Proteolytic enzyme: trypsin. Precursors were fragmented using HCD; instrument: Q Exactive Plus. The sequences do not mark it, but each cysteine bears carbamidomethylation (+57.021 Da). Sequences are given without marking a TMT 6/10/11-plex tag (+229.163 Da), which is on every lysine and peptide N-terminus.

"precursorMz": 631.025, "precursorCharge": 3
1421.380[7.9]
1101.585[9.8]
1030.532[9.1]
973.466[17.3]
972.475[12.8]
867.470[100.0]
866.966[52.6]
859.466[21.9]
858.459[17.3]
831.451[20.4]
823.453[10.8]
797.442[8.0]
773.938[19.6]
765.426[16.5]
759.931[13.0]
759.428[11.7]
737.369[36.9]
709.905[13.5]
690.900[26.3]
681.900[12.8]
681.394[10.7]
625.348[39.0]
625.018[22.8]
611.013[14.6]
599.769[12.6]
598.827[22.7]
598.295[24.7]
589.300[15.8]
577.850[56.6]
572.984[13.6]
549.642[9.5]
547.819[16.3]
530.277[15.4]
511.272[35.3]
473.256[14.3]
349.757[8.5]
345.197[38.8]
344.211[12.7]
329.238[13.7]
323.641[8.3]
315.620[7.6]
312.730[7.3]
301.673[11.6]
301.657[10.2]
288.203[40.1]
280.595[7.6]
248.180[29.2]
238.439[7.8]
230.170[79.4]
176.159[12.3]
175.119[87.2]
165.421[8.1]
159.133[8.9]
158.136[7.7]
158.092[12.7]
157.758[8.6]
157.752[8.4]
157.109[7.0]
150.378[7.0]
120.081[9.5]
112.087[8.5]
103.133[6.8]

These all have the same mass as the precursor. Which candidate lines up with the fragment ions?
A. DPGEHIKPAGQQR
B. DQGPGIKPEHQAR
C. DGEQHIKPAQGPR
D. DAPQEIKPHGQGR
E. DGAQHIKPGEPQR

Option B, DQGPGIKPEHQAR.

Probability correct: 99%
Explained peaks:
112.087	imm(R-NH3)
157.109	y1-H2O
158.092	y1-NH3
175.119	y1
230.170	intact tag
345.197	b1
473.256	b2
511.272	y4
530.277	b3
547.819	y7 2+
577.850	b7 2+
625.018	precursor-H2O 3+
625.348	precursor-NH3 3+
681.394	y10 2+
681.900	b9-H2O 2+
690.900	b9 2+
709.905	y11 2+
737.369	y6
759.428	b10 2+
759.931	b10 2+ iso1
765.426	y12-NH3 2+
773.938	y12 2+
797.442	b6
823.453	b11 2+